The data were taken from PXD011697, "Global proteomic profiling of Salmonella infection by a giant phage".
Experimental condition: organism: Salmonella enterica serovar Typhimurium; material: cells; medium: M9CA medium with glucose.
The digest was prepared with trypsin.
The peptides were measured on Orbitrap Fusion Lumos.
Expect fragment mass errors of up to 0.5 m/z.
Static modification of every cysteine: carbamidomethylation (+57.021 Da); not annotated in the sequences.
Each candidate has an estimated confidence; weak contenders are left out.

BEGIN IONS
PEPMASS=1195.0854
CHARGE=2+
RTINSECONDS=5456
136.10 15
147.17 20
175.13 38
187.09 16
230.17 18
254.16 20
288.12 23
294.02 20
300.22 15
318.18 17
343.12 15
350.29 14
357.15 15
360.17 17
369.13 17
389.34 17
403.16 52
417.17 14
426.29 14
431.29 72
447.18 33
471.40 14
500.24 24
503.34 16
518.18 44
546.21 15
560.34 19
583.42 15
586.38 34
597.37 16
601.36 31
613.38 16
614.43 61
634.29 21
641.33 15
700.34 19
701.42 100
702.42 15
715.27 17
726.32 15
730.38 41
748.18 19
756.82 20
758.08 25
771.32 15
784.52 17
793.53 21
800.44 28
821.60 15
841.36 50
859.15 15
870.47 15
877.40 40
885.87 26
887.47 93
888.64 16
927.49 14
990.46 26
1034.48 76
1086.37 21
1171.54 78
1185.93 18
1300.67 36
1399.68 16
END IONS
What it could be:
1. (-17.03)-QGYVSTEELVEHFSVSPQTIR, probability 99%
Modified residues: cyclisation to pyroglutamate on the N-terminus
Formula: C106H161N27O36
Calculated monoisotopic mass: 2388.1598 Da
Precursor mass error: -1.5 ppm
Intensity explained: 65%
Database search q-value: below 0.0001
Observed mass: 2388.156 Da
Peak labels: imm Y at 136.10, y1 at 175.13, y2 at 288.12, y3 at 389.34, a4 at 403.16, b4 at 431.29, b5-18 or y4-17 at 500.24, b5 at 518.18, y10^2+ at 586.38, y5-17 at 597.37, b6-18 at 601.36, y5 at 614.43, y12^2+ at 700.34, y6 at 701.42, y6 iso1 at 702.42, b7-18 at 730.38, b7 or y13-18^2+ at 748.18, y13^2+ at 756.82, y7 at 800.44, y14^2+ at 821.60, y8-17 at 870.47, b8 at 877.40, y15^2+ at 885.87, y8 at 887.47, y8 iso1 at 888.64, b9 at 990.46, y9 at 1034.48, y10 at 1171.54, prec-18^2+ at 1185.93, y11 at 1300.67, y12 at 1399.68